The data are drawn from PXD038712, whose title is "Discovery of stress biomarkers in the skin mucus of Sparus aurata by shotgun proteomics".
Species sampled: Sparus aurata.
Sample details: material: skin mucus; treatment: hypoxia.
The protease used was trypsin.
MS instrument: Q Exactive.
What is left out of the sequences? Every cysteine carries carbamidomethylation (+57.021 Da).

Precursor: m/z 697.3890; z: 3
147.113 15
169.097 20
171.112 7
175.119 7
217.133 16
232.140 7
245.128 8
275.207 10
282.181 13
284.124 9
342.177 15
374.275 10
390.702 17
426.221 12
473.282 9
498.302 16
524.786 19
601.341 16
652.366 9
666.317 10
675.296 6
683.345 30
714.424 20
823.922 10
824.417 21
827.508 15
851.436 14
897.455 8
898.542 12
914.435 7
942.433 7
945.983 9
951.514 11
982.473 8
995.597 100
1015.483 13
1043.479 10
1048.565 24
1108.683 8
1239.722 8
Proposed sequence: QAIQQNPAMLPALLQQLGR
Match confidence: 0.99
Elemental formula: C91H156N28O26S; Calculated monoisotopic mass: 2089.1466 Da; Precursor mass error: -0.7 ppm; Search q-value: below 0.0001; Protein: UV excision repair protein RAD23 (RAD23A, A0A671XQR5); Position in protein: 254-272; Taxon: Sparus aurata; Observed mass: 2089.145 Da
Marked peaks:
y1: 175.12
y2: 232.14
y4: 473.28
y5: 601.34
y6: 714.42
y7: 827.51
y8: 898.54
y9: 995.60
y9(2+): 498.30
y10: 1108.68
y11: 1239.72
b6: 683.35
b8: 851.44
b9: 982.47
b6-NH3: 666.32
PA internal: 169.10
LG internal: 171.11
LPA internal: 282.18